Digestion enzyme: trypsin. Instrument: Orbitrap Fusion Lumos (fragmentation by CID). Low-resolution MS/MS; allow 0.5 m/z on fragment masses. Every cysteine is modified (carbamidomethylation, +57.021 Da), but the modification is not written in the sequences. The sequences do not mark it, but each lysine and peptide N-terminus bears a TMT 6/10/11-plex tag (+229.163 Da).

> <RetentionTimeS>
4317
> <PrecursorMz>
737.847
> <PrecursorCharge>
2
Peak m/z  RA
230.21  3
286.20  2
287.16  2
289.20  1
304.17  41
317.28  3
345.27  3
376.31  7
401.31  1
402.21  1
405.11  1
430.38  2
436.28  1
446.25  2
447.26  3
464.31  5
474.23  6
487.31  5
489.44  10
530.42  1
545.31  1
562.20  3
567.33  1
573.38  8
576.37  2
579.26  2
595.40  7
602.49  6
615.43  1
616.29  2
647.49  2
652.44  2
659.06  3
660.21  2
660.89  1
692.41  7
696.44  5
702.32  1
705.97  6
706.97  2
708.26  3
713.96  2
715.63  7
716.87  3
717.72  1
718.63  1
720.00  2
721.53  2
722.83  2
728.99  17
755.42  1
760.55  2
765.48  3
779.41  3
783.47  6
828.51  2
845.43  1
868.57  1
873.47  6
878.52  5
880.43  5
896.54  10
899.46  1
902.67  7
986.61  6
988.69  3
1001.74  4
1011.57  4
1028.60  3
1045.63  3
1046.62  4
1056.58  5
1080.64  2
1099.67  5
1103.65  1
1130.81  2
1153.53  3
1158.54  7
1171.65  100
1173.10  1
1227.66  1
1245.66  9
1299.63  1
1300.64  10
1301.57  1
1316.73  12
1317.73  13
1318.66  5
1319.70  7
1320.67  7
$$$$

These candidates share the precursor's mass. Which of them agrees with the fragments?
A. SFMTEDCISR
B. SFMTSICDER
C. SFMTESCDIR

Option B: SFMTSICDER. Matched b and y ions stand at 10 for A, 16 for B and 10 for C.

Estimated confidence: 99%
Assigned peaks: 287.16 = y2-NH3 | 304.17 = y2 | 317.28 = b1 | 464.31 = b2 | 562.20 = y4-NH3 | 595.40 = b3 | 692.41 = y5 | 696.44 = b4 | 728.99 = p-H2O^2 | 765.48 = b5-H2O | 779.41 = y6 | 783.47 = b5 | 878.52 = b6-H2O | 880.43 = y7 | 896.54 = b6 | 1011.57 = y8 | 1028.60 = a7 | 1056.58 = b7 | 1153.53 = b8-H2O | 1158.54 = y9 | 1171.65 = b8 | 1300.64 = b9 | 1301.57 = b9 13C